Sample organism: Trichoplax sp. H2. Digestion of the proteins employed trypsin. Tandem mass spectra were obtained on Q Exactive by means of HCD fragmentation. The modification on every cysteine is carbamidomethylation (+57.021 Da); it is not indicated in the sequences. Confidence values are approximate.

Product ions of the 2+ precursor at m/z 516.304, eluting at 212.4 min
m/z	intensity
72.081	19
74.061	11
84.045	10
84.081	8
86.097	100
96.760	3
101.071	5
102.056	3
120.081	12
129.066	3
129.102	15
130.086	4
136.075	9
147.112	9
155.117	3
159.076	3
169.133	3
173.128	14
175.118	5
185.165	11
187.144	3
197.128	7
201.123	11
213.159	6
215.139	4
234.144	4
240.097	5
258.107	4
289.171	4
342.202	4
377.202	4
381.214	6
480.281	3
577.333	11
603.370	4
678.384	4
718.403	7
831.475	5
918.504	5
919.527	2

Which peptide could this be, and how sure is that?
LSIDLLTEK
Assignment confidence: 0.99

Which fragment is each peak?
* 74.061 = imm(T)
* 84.045 = imm(E-H2O)
* 84.081 = imm(K-NH3)
* 86.097 = imm(L/I)
* 102.056 = imm(E)
* 129.102 = y1-H2O
* 130.086 = y1-NH3
* 147.112 = y1
* 173.128 = a2
* 187.144 = internal LT-CO
* 197.128 = internal LT-H2O
* 201.123 = b2
* 215.139 = internal LT
* 377.202 = y3
* 603.370 = y5
* 718.403 = y6
* 831.475 = y7
* 918.504 = y8
Another precursor seems to contribute: VLEQLTGQTPVFSK (3+), giving b2 213.159, y2 234.144, b3 342.202, y3 381.214, y4 480.281, y5 577.333, y6 678.384